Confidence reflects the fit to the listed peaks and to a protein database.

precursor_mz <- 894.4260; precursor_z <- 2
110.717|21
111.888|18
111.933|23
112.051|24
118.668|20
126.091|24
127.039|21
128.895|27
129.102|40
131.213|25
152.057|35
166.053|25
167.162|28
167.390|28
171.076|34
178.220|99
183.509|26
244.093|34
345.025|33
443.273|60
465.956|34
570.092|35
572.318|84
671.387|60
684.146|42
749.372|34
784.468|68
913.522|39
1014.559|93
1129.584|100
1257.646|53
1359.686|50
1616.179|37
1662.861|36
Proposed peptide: GEDQTQDTELVETRPA-[Amidated]
Reliability: near certain, 99%
Monoisotopic mass: 1786.8333 Da
Precursor error: +2.3 ppm
Neutral mass: 1786.837 Da
Order not fixed by the main ion series: G1-T5, T8-E9, T13-A16
Labelled peaks:
110.717|21 "?"
111.888|18 "?"
111.933|23 "?"
112.051|24 "?"
118.668|20 "?"
126.091|24 "?"
127.039|21 "?"
128.895|27 "?"
129.102|40 "?"
131.213|25 "?"
152.057|35 "?"
166.053|25 "?"
167.162|28 "?"
167.390|28 "?"
171.076|34 "?"
178.220|99 "?"
183.509|26 "?"
244.093|34 "?"
345.025|33 "?"
443.273|60 "y4"
465.956|34 "?"
570.092|35 "?"
572.318|84 "y5"
671.387|60 "y6"
684.146|42 "?"
749.372|34 "?"
784.468|68 "y7"
913.522|39 "?"
1014.559|93 "y9"
1129.584|100 "y10"
1257.646|53 "y11"
1359.686|50 "?"
1616.179|37 "?"
1662.861|36 "?"

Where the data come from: Sample from Homo sapiens. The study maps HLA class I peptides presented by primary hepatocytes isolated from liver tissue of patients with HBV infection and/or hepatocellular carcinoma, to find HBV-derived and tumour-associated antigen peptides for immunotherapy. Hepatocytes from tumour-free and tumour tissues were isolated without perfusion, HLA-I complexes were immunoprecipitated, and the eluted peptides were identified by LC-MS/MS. Sample details: extract: HLA-I bound peptides (immunoprecipitation). No protease was added before measurement. Instrument: Orbitrap Fusion Lumos; fragmentation: HCD.